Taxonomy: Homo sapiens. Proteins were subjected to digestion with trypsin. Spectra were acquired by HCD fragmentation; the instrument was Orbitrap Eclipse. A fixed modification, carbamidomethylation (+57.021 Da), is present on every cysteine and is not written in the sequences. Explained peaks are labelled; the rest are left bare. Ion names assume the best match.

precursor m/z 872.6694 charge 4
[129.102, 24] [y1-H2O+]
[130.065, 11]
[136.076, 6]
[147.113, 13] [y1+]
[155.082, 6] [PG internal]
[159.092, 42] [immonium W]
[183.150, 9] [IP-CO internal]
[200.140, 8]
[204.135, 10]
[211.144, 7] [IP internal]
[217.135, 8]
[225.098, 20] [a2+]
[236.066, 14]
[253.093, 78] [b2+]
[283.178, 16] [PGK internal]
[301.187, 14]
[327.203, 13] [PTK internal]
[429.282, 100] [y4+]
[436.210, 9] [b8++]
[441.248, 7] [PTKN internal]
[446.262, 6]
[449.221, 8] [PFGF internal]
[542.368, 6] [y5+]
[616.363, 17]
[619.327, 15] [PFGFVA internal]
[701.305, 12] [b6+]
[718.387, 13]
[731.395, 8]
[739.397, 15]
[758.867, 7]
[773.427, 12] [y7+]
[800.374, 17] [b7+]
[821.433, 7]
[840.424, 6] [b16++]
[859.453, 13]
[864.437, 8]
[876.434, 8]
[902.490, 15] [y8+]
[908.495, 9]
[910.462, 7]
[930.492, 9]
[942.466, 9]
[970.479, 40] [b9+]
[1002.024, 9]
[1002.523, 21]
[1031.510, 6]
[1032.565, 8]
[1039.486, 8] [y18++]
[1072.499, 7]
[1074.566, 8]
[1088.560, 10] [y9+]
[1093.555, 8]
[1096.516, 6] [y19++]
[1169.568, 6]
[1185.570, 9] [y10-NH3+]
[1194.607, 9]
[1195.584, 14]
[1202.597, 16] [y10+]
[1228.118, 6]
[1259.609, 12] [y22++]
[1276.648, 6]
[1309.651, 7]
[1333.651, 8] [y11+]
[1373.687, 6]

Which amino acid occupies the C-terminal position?
Lysine (K)

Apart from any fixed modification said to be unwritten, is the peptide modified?
Yes. Present: oxidation on M18.

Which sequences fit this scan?
DHPFGFVAVPTKNPDGTM[Oxidation]NLMNWECAIPGKK, fairly high, 85% or DHPFGFVAVPTKNPDGTMNLM[Oxidation]NWECAIPGKK, very low, 15%
The fragments leave the site open.

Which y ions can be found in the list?
y1, y4, y5, y7, y8, y9, y10, y11, y18, y19 and y22.

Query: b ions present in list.
b2, b6, b7, b8, b9 and b16.